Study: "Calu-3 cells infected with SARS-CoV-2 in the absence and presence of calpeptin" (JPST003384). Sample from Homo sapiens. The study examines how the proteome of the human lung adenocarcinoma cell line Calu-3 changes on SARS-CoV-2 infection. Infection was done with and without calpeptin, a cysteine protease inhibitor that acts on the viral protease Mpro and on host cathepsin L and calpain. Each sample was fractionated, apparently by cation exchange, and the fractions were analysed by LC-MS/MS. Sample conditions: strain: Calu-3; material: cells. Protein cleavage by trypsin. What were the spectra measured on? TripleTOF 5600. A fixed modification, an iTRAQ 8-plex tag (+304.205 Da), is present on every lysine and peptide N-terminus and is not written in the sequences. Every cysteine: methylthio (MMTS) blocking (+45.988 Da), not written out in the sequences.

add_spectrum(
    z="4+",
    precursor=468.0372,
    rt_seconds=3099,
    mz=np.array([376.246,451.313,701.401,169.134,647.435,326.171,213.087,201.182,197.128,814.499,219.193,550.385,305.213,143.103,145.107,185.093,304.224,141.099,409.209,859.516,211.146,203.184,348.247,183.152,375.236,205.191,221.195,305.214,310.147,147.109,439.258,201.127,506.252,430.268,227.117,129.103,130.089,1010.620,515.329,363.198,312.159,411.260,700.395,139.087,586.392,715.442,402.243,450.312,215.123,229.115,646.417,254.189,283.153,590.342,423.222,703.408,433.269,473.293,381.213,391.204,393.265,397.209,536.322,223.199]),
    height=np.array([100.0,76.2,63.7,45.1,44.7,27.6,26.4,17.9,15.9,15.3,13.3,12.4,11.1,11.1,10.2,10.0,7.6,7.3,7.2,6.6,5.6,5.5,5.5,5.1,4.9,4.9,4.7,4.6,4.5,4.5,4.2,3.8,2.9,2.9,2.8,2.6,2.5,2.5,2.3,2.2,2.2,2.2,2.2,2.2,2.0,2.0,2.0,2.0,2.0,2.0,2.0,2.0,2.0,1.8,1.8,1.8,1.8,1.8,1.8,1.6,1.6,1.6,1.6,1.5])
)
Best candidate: APLDIPVPDPVK (99%)
Modified residues: only the fixed ones
Calculated monoisotopic mass: 1868.1233 Da
Matched intensity: 72%
Cleavages seen: 8 of 11
From protein: Proteasome activator complex subunit 1 (PSME1, Q06323)
Residues: 59-70
Species: Homo sapiens
Observed mass: 1868.120 Da
Order taken from the database: P2-L3, P6-V7, P8-D9
Fragment ions: int. PV-CO = 169.13; int. PD-CO = 185.09; int. PV = 197.13; int. PD = 213.09; int. LD = 229.12; whole tag = 305.21; int. PLD = 326.17; b1 = 376.25; int. PVPD = 409.21; y5 2+ = 430.27; y1 = 451.31; y2 = 550.39; b3 = 586.39; y3 = 647.44; b4 = 701.40; b5 = 814.50; y5 = 859.52; b7 = 1010.62